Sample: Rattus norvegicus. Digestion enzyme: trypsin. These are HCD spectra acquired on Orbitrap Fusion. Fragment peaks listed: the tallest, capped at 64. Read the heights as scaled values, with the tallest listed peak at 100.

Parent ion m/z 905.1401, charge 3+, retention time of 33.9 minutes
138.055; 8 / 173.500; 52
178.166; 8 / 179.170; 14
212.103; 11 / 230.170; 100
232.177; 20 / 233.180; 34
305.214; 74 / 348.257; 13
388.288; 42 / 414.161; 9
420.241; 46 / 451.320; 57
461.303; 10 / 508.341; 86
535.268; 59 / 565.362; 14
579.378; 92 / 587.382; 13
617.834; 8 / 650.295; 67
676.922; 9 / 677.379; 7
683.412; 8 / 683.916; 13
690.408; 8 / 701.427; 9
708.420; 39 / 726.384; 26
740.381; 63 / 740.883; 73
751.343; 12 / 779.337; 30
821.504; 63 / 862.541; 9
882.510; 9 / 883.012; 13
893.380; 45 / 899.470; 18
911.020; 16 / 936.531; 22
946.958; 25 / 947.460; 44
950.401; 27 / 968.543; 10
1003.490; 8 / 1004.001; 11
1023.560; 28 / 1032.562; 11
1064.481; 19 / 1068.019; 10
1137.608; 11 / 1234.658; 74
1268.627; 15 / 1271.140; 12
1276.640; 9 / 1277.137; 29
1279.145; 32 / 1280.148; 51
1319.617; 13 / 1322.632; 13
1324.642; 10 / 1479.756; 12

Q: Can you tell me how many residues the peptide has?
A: 17 residues long.

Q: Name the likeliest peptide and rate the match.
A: [TMTpro]-DDDENGPK[TMTpro]PNSDLEAGK[TMTpro], probability 0.99

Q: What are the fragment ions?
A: 212.103: internal-PN | 305.214: whole tag | 414.161: internal-PNSD | 420.241: b1 | 451.320: y1 | 508.341: y2 | 535.268: b2 | 579.378: y3 | 587.382: internal-GPK[TMTpro] | 617.834: y9^2+ | 650.295: b3 | 690.408: y4-H2O | 701.427: internal-NGPK[TMTpro] | 708.420: y4 | 740.381: b8^2+ | 740.883: b8^2+ iso1 | 751.343: a4 | 779.337: b4 | 821.504: y5 | 882.510: y11^2+ | 883.012: y11^2+ iso1 | 893.380: b5 | 899.470: precursor-NH3^3+ | 911.020: y12^2+ | 936.531: y6 | 946.958: b12^2+ | 947.460: b12^2+ iso1 | 950.401: b6 | 1023.560: y7 | 1032.562: y14^2+ | 1068.019: b14^2+ | 1137.608: y8 | 1234.658: y9 | 1479.756: b8

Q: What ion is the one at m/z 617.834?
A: m/z 617.834 represents y9^2+, namely the last 9 residues (PNSDLEAGK), charge 2+.

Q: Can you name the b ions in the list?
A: b1, b2, b3, b4, b5, b6, b8, b12 and b14.

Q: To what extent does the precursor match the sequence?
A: The calculated value is m/z 905.1414, and the resulting error is -1.4 ppm.

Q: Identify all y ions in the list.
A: y1, y2, y3, y4, y5, y6, y7, y8, y9, y11, y12 and y14.